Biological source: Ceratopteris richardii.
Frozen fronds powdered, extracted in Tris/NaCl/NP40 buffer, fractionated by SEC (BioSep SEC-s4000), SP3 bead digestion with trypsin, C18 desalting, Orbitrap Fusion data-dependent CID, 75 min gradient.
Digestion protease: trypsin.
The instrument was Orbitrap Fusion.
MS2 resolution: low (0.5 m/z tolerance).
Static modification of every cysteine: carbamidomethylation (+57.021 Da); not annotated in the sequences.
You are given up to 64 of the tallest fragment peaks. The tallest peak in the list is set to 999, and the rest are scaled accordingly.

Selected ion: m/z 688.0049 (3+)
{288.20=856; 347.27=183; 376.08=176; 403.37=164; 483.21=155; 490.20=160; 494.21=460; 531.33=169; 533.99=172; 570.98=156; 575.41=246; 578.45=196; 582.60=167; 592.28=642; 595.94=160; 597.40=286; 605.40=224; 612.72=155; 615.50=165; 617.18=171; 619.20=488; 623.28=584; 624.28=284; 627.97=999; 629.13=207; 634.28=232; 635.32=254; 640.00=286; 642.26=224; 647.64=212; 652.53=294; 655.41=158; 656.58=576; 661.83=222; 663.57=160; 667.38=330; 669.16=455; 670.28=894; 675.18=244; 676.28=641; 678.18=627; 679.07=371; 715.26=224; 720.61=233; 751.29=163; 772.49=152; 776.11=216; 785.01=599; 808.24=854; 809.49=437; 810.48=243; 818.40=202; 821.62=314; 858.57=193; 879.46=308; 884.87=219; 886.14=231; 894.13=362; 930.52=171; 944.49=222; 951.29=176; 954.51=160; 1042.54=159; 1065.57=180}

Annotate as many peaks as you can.
ion	m/z
b12++	627.97
y7	808.24
b11++	592.28
b15++	785.01
y5	623.28
b13++	656.58
y4	494.21
y18+++	669.16
b17++	894.13
y15++	821.62
y8	879.46
y11++	597.40
y5 iso1	624.28
b14++	720.61
y16++	886.14
y13++	715.26
b18++	944.49
b16++	858.57
y3	347.27
y10	1065.57
y6	751.29

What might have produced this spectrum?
{"GSFEIVHVQDAAGQEFATR": 0.99}

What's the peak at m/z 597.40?
m/z 597.40 is y11++: the last 11 residues (QDAAGQEFATR), charge 2+.

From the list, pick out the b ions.
b11, b12, b13, b14, b15, b16, b17 and b18.

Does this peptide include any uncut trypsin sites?
Count: 0.